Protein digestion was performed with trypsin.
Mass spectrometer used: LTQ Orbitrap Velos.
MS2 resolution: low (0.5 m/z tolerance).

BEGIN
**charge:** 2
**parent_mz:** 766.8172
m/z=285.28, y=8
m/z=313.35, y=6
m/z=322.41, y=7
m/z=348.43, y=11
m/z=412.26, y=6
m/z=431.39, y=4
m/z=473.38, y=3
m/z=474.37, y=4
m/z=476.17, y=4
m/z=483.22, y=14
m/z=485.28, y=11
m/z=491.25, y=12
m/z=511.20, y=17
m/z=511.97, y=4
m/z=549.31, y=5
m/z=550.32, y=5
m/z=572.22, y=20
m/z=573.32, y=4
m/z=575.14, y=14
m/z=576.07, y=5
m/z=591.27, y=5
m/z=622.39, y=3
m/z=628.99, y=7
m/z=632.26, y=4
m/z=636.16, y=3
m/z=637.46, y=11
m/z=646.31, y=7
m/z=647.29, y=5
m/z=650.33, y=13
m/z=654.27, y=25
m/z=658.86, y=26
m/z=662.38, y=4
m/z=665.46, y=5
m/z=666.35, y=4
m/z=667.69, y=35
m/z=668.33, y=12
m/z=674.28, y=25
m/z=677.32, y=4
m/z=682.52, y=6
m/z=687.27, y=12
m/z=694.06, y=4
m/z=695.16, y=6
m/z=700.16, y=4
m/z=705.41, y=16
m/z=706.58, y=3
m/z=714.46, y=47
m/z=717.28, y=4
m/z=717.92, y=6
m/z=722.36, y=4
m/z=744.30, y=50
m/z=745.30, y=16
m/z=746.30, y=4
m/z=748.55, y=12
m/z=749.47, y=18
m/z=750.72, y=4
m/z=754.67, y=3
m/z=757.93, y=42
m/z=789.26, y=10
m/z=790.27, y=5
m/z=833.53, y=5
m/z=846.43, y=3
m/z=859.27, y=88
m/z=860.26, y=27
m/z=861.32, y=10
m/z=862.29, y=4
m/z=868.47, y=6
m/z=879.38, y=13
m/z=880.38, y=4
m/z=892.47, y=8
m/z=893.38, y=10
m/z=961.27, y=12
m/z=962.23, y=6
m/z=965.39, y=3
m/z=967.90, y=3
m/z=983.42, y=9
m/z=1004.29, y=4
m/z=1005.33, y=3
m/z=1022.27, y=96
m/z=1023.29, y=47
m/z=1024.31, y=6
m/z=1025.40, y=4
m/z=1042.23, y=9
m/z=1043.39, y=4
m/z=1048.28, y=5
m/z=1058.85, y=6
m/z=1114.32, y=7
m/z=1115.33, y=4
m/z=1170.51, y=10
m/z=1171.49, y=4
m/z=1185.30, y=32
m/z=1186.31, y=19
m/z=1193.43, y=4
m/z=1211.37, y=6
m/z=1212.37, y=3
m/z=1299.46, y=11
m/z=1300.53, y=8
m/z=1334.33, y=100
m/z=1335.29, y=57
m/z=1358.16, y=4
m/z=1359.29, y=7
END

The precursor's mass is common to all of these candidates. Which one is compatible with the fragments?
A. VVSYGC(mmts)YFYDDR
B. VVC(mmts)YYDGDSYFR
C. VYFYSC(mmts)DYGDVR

Candidate B: VVC(mmts)YYDGDSYFR. Count the b and y ions that match: 5 for A, 20 for B and 4 for C.

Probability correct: 90%
Peak assignments:
* 485.28 = y3
* 572.22 = y4
* 687.27 = y5
* 744.30 = y6
* 859.27 = y7
* 1022.27 = y8
* 1185.30 = y9
* 1334.33 = y10
* 667.69 = y10^2
* 511.20 = b4
* 674.28 = b5
* 789.26 = b6
* 846.43 = b7
* 961.27 = b8
* 1048.28 = b9
* 1211.37 = b10
* 1004.29 = y8-H2O
* 658.86 = y10-H2O^2
* 1193.43 = b10-H2O
* 483.22 = a4
* 646.31 = a5
* 757.93 = parent-H2O^2
* 573.32 = y4 13C
* 745.30 = y6 13C
* 790.27 = b6 13C
* 860.26 = y7 13C
* 962.23 = b8 13C
* 1023.29 = y8 13C
* 1186.31 = y9 13C
* 1212.37 = b10 13C
* 1335.29 = y10 13C